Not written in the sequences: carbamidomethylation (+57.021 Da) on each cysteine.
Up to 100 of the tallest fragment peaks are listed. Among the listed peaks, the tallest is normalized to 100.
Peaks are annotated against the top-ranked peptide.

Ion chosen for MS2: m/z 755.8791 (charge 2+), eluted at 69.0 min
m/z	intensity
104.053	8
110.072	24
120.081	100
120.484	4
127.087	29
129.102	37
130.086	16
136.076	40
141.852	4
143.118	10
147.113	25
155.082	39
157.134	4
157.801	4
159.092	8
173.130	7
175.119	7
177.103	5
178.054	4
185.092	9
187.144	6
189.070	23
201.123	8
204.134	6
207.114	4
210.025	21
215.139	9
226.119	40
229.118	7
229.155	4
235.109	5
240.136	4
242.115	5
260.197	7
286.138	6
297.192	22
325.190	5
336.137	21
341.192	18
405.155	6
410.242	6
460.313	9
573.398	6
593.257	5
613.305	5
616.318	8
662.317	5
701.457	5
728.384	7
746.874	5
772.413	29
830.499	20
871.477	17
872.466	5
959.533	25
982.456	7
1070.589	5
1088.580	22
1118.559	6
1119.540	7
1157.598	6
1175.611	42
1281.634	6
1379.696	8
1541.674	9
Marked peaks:
120.081 → immonium F
1175.611 → y10
129.102 → y1-H2O
147.113 → y1
959.533 → y8
189.070 → b2
1088.580 → y9
336.137 → b3
830.499 → y7
130.086 → y1-NH3
460.313 → y4
201.123 → int LS
1379.696 → y12
104.053 → immonium M
260.197 → y2
173.130 → int LS-CO
1157.598 → y10-H2O
405.155 → b4-H2O
573.398 → y5
701.457 → y6
235.109 → int FS
746.874 → precursor-H2O^2+
207.114 → int FS-CO
Assignment: MGFSEEEQLSILK
Confidence: 99%
Calculated mass: 1509.7385 Da; Precursor error: +3.4 ppm; Share of listed intensity explained: 47%; Bond coverage: 11 of 12; Organism: Homo sapiens; Residues the ladder does not order: S10-I11

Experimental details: Material from Homo sapiens was analysed. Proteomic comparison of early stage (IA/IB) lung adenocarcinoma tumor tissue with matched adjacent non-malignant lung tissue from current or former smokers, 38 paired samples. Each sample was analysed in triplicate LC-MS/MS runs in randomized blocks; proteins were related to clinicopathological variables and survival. Recorded for this sample: material: lung tissue; clinical group: lung adenocarcinoma tumor; method: nanoLC-MS/MS, Q Exactive Plus, data-dependent, label-free. Tandem mass spectra were obtained by HCD.